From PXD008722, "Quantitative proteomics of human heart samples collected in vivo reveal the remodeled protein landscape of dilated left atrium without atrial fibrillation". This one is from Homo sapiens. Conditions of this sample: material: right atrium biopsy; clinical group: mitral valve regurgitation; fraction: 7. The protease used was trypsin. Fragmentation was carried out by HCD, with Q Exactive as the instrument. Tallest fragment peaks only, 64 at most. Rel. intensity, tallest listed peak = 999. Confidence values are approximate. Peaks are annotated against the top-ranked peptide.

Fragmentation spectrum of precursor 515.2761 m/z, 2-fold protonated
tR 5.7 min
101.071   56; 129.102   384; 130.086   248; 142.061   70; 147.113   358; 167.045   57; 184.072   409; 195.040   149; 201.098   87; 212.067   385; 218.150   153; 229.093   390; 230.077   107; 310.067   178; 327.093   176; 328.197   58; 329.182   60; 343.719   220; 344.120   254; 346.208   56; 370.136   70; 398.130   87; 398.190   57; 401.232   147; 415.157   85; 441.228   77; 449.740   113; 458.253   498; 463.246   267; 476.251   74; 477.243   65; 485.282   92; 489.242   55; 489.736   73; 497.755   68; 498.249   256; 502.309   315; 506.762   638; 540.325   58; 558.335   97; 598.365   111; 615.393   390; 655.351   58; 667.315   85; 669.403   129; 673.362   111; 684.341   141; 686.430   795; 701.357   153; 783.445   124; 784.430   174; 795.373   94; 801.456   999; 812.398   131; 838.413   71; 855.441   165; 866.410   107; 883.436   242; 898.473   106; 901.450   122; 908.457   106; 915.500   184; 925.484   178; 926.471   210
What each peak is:
y1+ +K 147.113
y2+ +A 218.150
y3+ +Q 346.208
y4+ +R 502.309
y5+ +L 615.393
y6+ +A 686.430
y6++ 343.719
y7+ +D 801.456
y7++ 401.232
y8+ +N 915.500
y8++ 458.253
b2+ +NN 229.093
b3+ +D 344.120
b4+ +A 415.157
b6+ +LR 684.341
b7+ +Q 812.398
b8+ +A 883.436
y1-H2O+ 129.102
y1-NH3+ 130.086
y3-H2O+ 328.197
y3-NH3+ 329.182
y4-NH3+ 485.282
y5-NH3+ 598.365
y6-NH3+ 669.403
y7-H2O+ 783.445
y7-NH3+ 784.430
y8-NH3+ 898.473
y8-NH3++ 449.740
b2-NH3+ 212.067
b3-NH3+ 327.093
b4-NH3+ 398.130
b6-NH3+ 667.315
b7-NH3+ 795.373
b7-NH3++ 398.190
b8-NH3+ 866.410
a2+ 201.098
a8+ 855.441
p-NH3++ 506.762
int ND 230.077
imm Q 101.071
Proposed sequence: NNDALRQAK, very high
Formula: C41H72N16O15
Backbone bonds with an ion: 8 of 8
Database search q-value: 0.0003
Residues whose order the peaks leave open: none